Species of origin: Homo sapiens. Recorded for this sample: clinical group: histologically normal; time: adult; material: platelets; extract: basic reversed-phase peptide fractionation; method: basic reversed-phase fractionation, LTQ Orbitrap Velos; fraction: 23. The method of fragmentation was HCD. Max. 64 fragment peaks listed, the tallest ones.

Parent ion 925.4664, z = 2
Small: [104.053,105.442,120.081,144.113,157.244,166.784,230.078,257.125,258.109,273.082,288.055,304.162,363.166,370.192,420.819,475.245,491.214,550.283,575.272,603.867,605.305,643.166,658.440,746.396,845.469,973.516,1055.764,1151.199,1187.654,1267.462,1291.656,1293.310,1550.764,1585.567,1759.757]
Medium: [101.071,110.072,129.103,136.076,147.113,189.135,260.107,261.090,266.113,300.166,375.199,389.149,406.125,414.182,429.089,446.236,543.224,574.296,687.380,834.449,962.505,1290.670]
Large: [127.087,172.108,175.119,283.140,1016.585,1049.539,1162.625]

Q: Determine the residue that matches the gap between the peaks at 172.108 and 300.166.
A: A gap of 128.058 fits glutamine (Q), residue mass 128.059.

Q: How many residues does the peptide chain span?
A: 15 amino acid residues.

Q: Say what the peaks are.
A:
- 175.119: y(1)
- 304.162: y(2)
- 375.199: y(3)
- 446.236: y(4)
- 574.296: y(5)
- 687.380: y(6)
- 834.449: y(7)
- 962.505: y(8)
- 1049.539: y(9)
- 1162.625: y(10)
- 1290.670: y(11)
- 1550.764: y(13)
- 172.108: b(1)
- 300.166: b(2)
- 283.140: b(2)-NH3
- 414.182: b(3)-NH3
- 543.224: b(4)-NH3
- 144.113: a(1)
- 258.109: internal-EQ
- 260.107: internal-QM
- 261.090: internal-ME
- 363.166: internal-SQF
- 389.149: internal-QME
- 101.071: immonium Q
- 104.053: immonium M
- 120.081: immonium F

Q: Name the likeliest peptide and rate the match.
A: [Carbamyl]-KQMEQISQFLQAAER
Confidence: 99%

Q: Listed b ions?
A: b1 and b2.

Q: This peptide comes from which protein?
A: Transgelin-2 (TAGLN2, P37802), residues 88 to 102.